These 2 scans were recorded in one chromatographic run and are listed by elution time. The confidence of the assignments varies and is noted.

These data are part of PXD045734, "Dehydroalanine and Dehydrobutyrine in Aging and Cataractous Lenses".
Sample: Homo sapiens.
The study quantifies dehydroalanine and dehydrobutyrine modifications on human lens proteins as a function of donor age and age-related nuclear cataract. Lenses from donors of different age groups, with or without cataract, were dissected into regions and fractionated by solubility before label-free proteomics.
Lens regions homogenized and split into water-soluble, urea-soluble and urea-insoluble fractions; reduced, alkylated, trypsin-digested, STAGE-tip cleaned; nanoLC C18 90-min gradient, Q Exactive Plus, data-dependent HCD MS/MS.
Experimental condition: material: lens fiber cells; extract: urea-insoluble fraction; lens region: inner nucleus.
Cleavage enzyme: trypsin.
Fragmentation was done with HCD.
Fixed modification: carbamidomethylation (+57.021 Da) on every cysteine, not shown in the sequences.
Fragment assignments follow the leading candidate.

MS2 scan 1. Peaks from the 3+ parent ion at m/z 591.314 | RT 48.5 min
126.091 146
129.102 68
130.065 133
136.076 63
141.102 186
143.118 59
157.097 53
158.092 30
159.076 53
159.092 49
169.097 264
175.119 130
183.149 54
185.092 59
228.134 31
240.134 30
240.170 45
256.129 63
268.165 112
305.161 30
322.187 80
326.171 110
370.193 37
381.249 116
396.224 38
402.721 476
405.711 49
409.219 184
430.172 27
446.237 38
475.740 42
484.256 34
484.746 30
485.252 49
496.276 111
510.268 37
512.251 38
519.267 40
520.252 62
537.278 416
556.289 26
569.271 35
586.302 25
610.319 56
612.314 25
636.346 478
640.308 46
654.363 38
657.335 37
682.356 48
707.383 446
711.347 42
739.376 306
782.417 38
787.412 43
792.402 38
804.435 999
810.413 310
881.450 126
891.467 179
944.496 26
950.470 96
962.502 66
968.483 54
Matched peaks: 175.119 y1 +R | 322.187 y2 +F | 409.219 y3 +S | 537.278 y4 +Q | 636.346 y5 +V | 707.383 y6 +A | 804.435 y7 +P | 402.721 y7^2+ | 891.467 y8 +S | 446.237 y8^2+ | 962.502 y9 +A | 268.165 b2 +[Acetyl]-KP | 381.249 b3 +I | 496.276 b4 +D | 682.356 b5 +W | 739.376 b6 +G | 370.193 b6^2+ | 810.413 b7 +A | 405.711 b7^2+ | 881.450 b8 +A | 968.483 b9 +S | 484.746 b9^2+ | 158.092 y1-NH3 | 305.161 y2-NH3 | 519.267 y4-H2O | 520.252 y4-NH3 | 787.412 y7-NH3 | 944.496 y9-H2O | 792.402 b7-H2O | 950.470 b9-H2O | 475.740 b9-H2O^2+ | 143.118 a1 | 240.170 a2 | 654.363 a5 | 782.417 a7 | 141.102 PA-CO internal | 157.097 SP-CO internal | 159.076 AS internal | 169.097 PA internal | 185.092 SP internal | 228.134 VQ internal | 256.129 ASP internal | 326.171 PID internal | 396.224 PAVQ internal | 430.172 DWGA internal | 512.251 PIDW internal | 569.271 PIDWG internal | 640.308 PIDWGA internal | 159.092 imm(W)
Putative peptide: [Acetyl]-KPIDWGAASPAVQSFR (0.55)

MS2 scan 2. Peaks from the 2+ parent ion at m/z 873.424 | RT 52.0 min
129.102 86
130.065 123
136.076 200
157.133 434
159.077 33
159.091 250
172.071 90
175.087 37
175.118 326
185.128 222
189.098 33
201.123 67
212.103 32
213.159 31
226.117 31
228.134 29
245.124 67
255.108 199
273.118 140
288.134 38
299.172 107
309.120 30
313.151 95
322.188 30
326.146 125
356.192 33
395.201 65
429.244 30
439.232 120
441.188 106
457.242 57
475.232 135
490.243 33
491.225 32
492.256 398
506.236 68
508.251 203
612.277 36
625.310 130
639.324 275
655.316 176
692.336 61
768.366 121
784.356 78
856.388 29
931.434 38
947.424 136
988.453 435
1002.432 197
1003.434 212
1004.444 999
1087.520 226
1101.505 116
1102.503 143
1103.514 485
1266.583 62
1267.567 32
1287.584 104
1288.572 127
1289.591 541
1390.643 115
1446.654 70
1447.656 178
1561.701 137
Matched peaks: 175.118 y1 +R | 395.201 y3 +GY | 508.251 y4 +P[Oxidation] | 655.316 y5 +F | 784.356 y6 +E | 947.424 y7 +Y | 1004.444 y8 +G | 1103.514 y9 +V | 1289.591 y10 +W | 1390.643 y11 +T | 1447.656 y12 +G | 1561.701 y13 +N | 185.128 b2 +AI | 299.172 b3 +N | 356.192 b4 +G | 457.242 b5 +T | 490.243 y4-H2O | 491.225 y4-NH3 | 439.232 b5-H2O | 625.310 b6-H2O | 157.133 a2 | 429.244 a5 | 159.077 GT internal | 172.071 NG internal | 228.134 IN internal | 255.108 NGT-H2O internal | 273.118 NGT internal | 288.134 TW internal | 506.236 WVGY internal | 136.076 imm(Y) | 159.091 imm(W)
Putative peptide: AINGTWVGYEFP[Oxidation]GYR (0.70)